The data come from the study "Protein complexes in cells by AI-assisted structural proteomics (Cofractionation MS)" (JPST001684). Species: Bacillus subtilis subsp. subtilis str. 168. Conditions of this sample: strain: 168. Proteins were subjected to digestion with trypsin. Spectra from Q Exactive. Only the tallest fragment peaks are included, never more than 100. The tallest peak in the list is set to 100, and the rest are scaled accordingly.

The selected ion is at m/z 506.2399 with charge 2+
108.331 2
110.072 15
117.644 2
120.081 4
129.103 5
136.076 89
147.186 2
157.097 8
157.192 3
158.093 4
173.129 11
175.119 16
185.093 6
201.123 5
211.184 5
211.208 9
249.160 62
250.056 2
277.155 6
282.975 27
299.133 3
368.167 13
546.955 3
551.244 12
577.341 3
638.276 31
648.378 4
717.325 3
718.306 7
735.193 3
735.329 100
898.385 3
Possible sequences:
1. IYPSNMMR (confidence 99%)
Precursor mass error: -2.5 ppm | Share of listed intensity explained: 77% | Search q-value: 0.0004 | From protein: tRNA hydroxylation protein P1 (trhP1, O32034) | Residues whose order the peaks leave open: N5-M7
Ion assignments: 175.12 y1, 551.24 y4, 638.28 y5, 735.33 y6, 368.17 y6^2, 898.39 y7, 277.16 b2, 158.09 y1-17, 718.31 y6-17, 249.16 a2, 157.10 internal PS-28, 185.09 internal PS, 299.13 internal PSN, 136.08 imm(Y)